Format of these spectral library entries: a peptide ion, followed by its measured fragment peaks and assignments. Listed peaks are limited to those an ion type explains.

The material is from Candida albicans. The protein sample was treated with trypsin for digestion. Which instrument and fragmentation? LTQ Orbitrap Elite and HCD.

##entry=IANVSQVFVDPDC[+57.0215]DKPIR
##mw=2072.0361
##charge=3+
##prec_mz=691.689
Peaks
101.0719; 88 <Q immonium> / 120.0816; 100 <F immonium> / 133.0439; 20 <C(cam) immonium> / 157.1343; 48 <a2+>
158.0934; 15 <y1-NH3+> / 175.1200; 91 <y1+> / 185.1295; 65 <b2+> / 299.1731; 65 <b3+>
315.1681; 39 <int. VSQ> / 385.2599; 21 <y3+> / 500.7503; 58 <y8++> / 513.3531; 36 <y4+>
681.3337; 34 <y11++> / 788.4154; 17 <y6+> / 1000.4937; 86 <y8+> / 1115.5205; 33 <y9+>
1214.5897; 22 <y10+> / 1361.6630; 23 <y11+>
Estimated confidence: secure

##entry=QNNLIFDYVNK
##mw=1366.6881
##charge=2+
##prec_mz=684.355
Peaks
101.0720; 38 <a1+> / 120.0817; 79 <F immonium> / 129.1032; 87 <y1-H2O+> / 130.0872; 33 <y1-NH3+>
136.0766; 71 <Y immonium> / 147.1137; 81 <y1+> / 225.1005; 24 <b2-H2O+> / 226.0837; 37 <b2-NH3+>
243.1102; 21 <b2+> / 244.1312; 21 <y2-NH3+> / 261.1577; 88 <y2+> / 339.1426; 12 <b3-H2O+>
340.1272; 100 <b3-NH3+> / 341.2211; 14 <int. NLI> / 357.1528; 22 <b3+> / 360.2266; 27 <y3+>
376.1891; 14 <int. IFD> / 377.1857; 13 <int. YVN> / 426.1674; 22 <int. FDY> / 452.2294; 15 <b4-H2O+>
453.2125; 34 <b4-NH3+> / 470.2426; 12 <b4+> / 523.2938; 34 <y4+> / 638.3197; 22 <y5+>
675.8495; 12 <p-NH3++> / 785.3875; 56 <y6+> / 827.4096; 18 <b7-H2O+> / 898.4754; 36 <y7+>
Estimated confidence: secure

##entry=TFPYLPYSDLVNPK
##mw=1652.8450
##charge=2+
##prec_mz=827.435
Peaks
120.0818; 47 <F immonium> / 129.1033; 16 <y1-H2O+> / 130.0873; 8 <y1-NH3+> / 136.0765; 30 <Y immonium>
147.1137; 14 <y1+> / 221.1297; 56 <a2+> / 226.1553; 4 <y2-H2O+> / 244.1671; 20 <y2+>
249.1241; 17 <b2+> / 316.1527; 3 <int. SDL> / 341.1845; 6 <y3-NH3+> / 346.1775; 6 <b3+>
348.1577; 3 <int. PYS> / 358.2114; 22 <y3+> / 374.2100; 35 <int. PYL> / 457.2795; 6 <y4+>
463.1848; 17 <int. PYSD> / 516.7759; 13 <y9++> / 570.3663; 9 <y5+> / 573.3145; 5 <y10++>
576.2657; 12 <int. PYSDL> / 604.3156; 4 <b5-H2O+> / 675.3400; 11 <int. PYSDLV> / 685.3906; 4 <y6+>
703.3737; 3 <y12++> / 772.4155; 8 <y7+> / 935.4865; 8 <y8+> / 1015.5247; 3 <y9-NH3+>
1032.5428; 100 <y9+> / 1145.6305; 14 <y10+> / 1308.6926; 4 <y11+> / 1309.6876; 4 <y11+ isotope>
1405.7499; 9 <y12+>
Estimated confidence: secure

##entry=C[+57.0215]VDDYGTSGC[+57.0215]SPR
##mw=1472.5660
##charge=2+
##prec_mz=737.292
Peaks
112.0878; 3 <R-NH3 immonium> / 133.0439; 18 <a1+> / 136.0765; 13 <Y immonium> / 157.1090; 2 <y1-H2O+>
158.0930; 5 <y1-NH3+> / 175.1201; 27 <y1+> / 221.0928; 2 <int. YG> / 231.0636; 2 <int. DD>
232.1128; 100 <a2+> / 255.1468; 6 <y2-NH3+> / 260.1078; 21 <b2+> / 272.1736; 7 <y2+>
330.1317; 2 <int. VDD> / 342.1790; 2 <y3-NH3+> / 359.2059; 4 <y3+> / 375.1348; 10 <b3+>
394.1286; 2 <int. DDY> / 472.1543; 2 <b4-H2O+> / 490.1631; 13 <b4+> / 519.2410; 2 <y4+>
576.2613; 8 <y5+> / 663.2922; 13 <y6+> / 764.3408; 9 <y7+> / 803.3530; 2 <y8-H2O+>
804.3398; 3 <y8-NH3+> / 821.3615; 44 <y8+> / 984.4256; 22 <y9+> / 1099.4526; 14 <y10+>
1196.4735; 5 <y11-H2O+> / 1214.4816; 39 <y11+> / 1313.5571; 2 <y12+>
Estimated confidence: secure